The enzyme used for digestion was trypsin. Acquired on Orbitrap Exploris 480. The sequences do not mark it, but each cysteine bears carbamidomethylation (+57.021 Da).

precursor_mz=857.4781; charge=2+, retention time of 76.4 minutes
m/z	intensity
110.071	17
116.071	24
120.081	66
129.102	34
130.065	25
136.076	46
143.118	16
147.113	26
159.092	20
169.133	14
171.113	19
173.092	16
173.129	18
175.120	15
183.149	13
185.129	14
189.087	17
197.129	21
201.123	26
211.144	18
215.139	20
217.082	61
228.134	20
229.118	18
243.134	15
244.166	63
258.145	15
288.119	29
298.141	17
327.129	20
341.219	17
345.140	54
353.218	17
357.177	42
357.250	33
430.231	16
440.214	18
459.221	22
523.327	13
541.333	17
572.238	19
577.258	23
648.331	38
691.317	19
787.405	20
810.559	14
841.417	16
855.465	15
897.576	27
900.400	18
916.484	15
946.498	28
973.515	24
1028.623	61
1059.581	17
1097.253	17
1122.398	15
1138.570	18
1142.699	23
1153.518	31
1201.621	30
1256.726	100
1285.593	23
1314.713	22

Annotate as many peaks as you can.
y1-18 (129.102), y1 (147.113), a2 (189.087), b2 (217.082), y2 (244.166), b3 (288.119), b4-18 (327.129), int. INL (341.219), b4 (345.140), int. AGID (357.177), y3 (357.250), b5-18 (440.214), y8 (897.576), y9 (1028.623), y11 (1256.726)

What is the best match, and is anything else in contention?
SEAGIDIMSINLLLPK [0.99]

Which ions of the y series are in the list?
y1, y2, y3, y8, y9 and y11.

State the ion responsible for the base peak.
The ion at m/z 1256.726 is y11, corresponding to the last 11 residues (DIMSINLLLPK), charge 1+.